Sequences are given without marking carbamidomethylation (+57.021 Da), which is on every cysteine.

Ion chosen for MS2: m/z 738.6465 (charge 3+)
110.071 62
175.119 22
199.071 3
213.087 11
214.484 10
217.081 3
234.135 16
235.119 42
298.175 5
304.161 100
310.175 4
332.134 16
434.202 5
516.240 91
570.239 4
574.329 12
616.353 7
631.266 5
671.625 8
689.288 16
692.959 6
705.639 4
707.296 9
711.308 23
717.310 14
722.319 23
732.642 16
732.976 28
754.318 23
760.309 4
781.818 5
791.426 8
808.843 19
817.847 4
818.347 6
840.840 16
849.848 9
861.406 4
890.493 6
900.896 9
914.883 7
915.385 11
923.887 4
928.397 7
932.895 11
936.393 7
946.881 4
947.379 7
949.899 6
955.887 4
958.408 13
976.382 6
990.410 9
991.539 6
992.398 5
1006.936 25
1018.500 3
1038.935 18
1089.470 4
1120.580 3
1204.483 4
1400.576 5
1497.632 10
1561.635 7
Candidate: HPDIEDM(ox)RDISEEDPDER
Estimated probability: 99%
Formula: C88H136N26O39S | Calculated mass: 2212.9179 Da | Matched intensity: 74% | Backbone bonds with an ion: 12 of 17 | Precursor neutral mass: 2212.918 Da | Stretches of unproven order: I4-D6, M7-R8, S11-E12, P15-D16
Marked peaks: {"110.07": "Imm-H", "175.12": "y1+", "199.07": "internal SE-H2O", "213.09": "internal PD", "217.08": "internal SE", "235.12": "b2+", "304.16": "y2+", "332.13": "b3-H2O+", "516.24": "y4+", "570.24": "internal PDIED", "631.27": "y5+", "689.29": "b6-H2O+", "692.96": "y17+++", "707.30": "b6+", "717.31": "precursor-CH4SO+++", "722.32": "y12-CH4SO++", "732.64": "precursor-H2O+++", "732.98": "precursor-NH3+++", "754.32": "y12++", "760.31": "y6+", "840.84": "b14-H2O++", "849.85": "b14++", "900.90": "y15-CH4SO++", "923.89": "y15-H2O++", "932.90": "y15++", "946.88": "b16-H2O++", "947.38": "b16-NH3++", "955.89": "b16++", "958.41": "y16-CH4SO++", "976.38": "y8+", "990.41": "y16++", "1006.94": "y17-CH4SO++", "1038.94": "y17++", "1089.47": "y9+", "1204.48": "y10+"}

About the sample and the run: The sample: organism: microbial mat metagenome (Epsilon- and Gammaproteobacteria); material: filamentous microbial biofilm; setting: shallow-water marine gas vent, about 3 m depth; extract: total protein, Laemmli buffer and urea, in-gel trypsin digest; method: label-free nanoLC-MS/MS, C18, Q Exactive HF, data-dependent acquisition. Proteins were proteolysed with trypsin.